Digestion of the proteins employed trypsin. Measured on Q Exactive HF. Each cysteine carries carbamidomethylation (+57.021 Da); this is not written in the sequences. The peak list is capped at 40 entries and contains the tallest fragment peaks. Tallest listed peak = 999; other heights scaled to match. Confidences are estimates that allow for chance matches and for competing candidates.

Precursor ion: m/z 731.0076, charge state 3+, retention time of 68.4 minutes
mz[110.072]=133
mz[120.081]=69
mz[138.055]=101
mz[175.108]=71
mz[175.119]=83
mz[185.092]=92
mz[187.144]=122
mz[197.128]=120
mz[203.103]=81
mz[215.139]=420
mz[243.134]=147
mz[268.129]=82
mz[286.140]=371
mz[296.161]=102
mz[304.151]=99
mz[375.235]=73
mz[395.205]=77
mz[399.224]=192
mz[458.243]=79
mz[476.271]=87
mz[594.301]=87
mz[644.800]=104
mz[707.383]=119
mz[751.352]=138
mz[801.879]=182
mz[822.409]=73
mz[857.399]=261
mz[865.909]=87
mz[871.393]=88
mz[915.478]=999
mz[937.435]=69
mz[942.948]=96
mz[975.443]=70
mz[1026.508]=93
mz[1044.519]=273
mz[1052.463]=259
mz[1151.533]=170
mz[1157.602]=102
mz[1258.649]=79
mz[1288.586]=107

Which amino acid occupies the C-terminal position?
R = arginine.

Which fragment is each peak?
110.072  imm. H
175.119  y1
215.139  a2
243.134  b2
296.161  b3-H2O
395.205  y3
594.301  y5
644.800  y11^2
707.383  y6
751.352  y14^2
801.879  y15^2
822.409  y7
857.399  y16-NH3^2
865.909  y16^2
937.435  y8
1052.463  y9
1151.533  y10
1288.586  y11

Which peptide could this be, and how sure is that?
ELAM[+15.9949]QTAAAHVDDDLAQGYR - 99%